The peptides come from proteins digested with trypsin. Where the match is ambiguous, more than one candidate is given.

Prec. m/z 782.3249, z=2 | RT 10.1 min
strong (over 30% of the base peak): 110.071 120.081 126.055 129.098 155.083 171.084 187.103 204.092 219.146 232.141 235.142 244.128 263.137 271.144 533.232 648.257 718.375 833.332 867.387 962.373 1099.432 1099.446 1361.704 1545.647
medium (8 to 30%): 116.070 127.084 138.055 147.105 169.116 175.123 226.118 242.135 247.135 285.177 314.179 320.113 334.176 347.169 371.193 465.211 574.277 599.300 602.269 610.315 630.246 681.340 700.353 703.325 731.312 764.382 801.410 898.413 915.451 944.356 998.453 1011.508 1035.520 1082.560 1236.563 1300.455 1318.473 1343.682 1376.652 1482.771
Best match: VFW(+31.99)HEGENGEDGR (prob. 85%)
PTMs: dioxidation on W3; Chemical formula: C66H90N20O25; Calculated monoisotopic mass: 1562.6386 Da; Precursor mass error: -2.1 ppm; Cleavages seen: 6 of 12; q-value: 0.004
Annotation:
* 962.373 = y9
* 232.141 = y2
* 833.332 = y8
* 110.071 = H immonium
* 533.232 = y5
* 1099.446 = y10
* 120.081 = F immonium
* 219.146 = a2
* 731.312 = b5
* 944.356 = y9-H2O
* 574.277 = a4
* 602.269 = b4
* 347.169 = y3
* 630.246 = y6-NH3
* 465.211 = b3